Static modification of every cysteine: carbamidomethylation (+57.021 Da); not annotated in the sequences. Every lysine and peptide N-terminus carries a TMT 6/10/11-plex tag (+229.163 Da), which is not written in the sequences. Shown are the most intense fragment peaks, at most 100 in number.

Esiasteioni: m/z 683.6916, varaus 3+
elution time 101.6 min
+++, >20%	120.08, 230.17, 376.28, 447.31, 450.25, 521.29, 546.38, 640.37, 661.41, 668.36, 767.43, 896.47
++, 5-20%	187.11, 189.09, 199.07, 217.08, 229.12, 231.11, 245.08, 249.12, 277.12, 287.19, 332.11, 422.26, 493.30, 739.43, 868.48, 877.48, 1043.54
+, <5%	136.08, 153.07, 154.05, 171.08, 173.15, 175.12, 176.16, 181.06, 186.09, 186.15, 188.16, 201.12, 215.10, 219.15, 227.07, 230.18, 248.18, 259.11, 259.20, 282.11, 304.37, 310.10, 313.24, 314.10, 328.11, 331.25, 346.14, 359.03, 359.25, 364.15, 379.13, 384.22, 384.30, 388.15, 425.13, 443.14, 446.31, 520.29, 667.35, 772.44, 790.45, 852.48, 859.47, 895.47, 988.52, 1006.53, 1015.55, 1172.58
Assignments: y1 +K 376.28 | y2 +A 447.31 | y3 +V 546.38 | y4 +D 661.41 | y5 +E 790.45 | y6 +S 877.48 | y7 +E 1006.53 | b1 +G 287.19 | b2 +Y 450.25 | b3 +A 521.29 | b4 +F 668.36 | b5 +V 767.43 | b6 +E 896.47 | b7 +F 1043.54 | b8 +E 1172.58 | y1-17 359.25 | y5-18 772.44 | y6-18 859.47 | y7-18 988.52 | a1 259.20 | a2 422.26 | a3 493.30 | a4 640.37 | a5 739.43 | a6 868.48 | a7 1015.55 | DV-28 internal 187.11 | ES-28 internal 189.09 | ES-18 internal 199.07 | VE-28 internal 201.12 | DV internal 215.10 | ES internal 217.08 | ED-18 internal 227.07 | VE internal 229.12 | ED internal 245.08 | EF-28 internal 249.12 | EF-18 internal 259.11 | EF internal 277.12 | SED-18 internal 314.10 | SED internal 332.11 | FES-18 internal 346.14 | FES internal 364.15 | imm(F) 120.08 | imm(Y) 136.08 | whole tag 230.17
Putative peptide: GYAFVEFESEDVAK
P(correct): 0.99
Error: +1.0 ppm
Bonds covered: 13 of 13
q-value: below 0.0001
Source protein: MKI67 FHA domain-interacting nucleolar phosphoprotein (NIFK, Q9BYG3)
Order taken from the database: none

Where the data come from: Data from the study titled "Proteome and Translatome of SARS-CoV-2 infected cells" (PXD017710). Derived from Homo sapiens. Conditions of this sample: run type: fraction series; material: cells; fraction: 3. Digestion was done with trypsin. Instrument used: Q Exactive HF. Fragmentation used: HCD.